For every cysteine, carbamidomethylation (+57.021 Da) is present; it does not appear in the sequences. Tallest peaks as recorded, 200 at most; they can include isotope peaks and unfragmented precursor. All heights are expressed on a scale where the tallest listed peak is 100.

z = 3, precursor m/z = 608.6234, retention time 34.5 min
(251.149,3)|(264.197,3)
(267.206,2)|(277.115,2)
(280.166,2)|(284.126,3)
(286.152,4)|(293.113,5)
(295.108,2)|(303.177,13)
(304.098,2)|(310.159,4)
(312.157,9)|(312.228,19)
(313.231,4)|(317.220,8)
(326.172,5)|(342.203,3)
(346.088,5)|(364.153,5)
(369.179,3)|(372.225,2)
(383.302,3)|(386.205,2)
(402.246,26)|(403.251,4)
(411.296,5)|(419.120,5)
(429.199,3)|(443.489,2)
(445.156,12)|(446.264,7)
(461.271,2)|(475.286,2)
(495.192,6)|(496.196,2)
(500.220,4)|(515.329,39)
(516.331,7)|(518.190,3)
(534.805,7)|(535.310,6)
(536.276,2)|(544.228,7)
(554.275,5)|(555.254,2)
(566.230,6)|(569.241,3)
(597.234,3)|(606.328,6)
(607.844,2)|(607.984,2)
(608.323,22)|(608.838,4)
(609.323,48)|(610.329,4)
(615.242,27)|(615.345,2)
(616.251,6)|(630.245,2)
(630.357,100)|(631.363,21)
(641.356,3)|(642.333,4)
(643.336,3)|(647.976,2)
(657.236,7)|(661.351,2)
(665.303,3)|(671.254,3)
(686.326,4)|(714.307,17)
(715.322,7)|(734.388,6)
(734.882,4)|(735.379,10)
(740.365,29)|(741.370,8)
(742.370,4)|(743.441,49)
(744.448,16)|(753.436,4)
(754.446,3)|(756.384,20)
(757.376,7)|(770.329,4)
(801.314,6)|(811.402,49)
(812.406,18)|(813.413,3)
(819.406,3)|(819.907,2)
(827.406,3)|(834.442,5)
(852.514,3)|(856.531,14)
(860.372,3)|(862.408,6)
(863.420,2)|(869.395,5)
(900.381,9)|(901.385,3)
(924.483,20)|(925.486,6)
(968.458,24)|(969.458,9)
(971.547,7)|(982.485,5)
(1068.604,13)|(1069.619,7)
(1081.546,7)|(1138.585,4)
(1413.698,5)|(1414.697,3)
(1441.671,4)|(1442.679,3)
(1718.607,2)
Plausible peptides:
- GEPVDGMDVLAMYEAVK: very strong
Formula: C79H126N18O27S2
Bond coverage: 10 of 16
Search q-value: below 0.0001
Protein's organism: Myxococcus xanthus
Stretches of unproven order: G1-E2, D5-M7, M12-Y13, A15-K17
Annotated peaks:
b3+	284.126
y3+	317.220
y4+	446.264
y6+	740.365
y6+ M+1	741.370
y6+ M+2	742.370
b8+	801.314
y7+	811.402
y7+ M+1	812.406
y7+ M+2	813.413
y15++	819.406
y15++ M+1	819.907
b9+	900.381
b9+ M+1	901.385
y8+	924.483
y8+ M+1	925.486
y10+	1138.585
y13+	1441.671
y13+ M+1	1442.679
Probably mixed in: VLVVDDDPDLLDLVQR (3+), giving y2+ 303.177, b3+ 312.228, y3+ 402.246, b4+ 411.296, y4+ 515.329, y5+ 630.357, b6+ 641.356, y6+ 743.441, b7+ 756.384, y7+ 856.531, b9+ 968.458, y9+ 1068.604, b10+ 1081.546, y12+ 1413.698

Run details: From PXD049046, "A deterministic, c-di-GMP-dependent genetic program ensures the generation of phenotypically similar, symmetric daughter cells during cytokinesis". The biological material was derived from Myxococcus xanthus. Enzyme used for proteolysis: trypsin. Instrument: Orbitrap Exploris 480, HCD.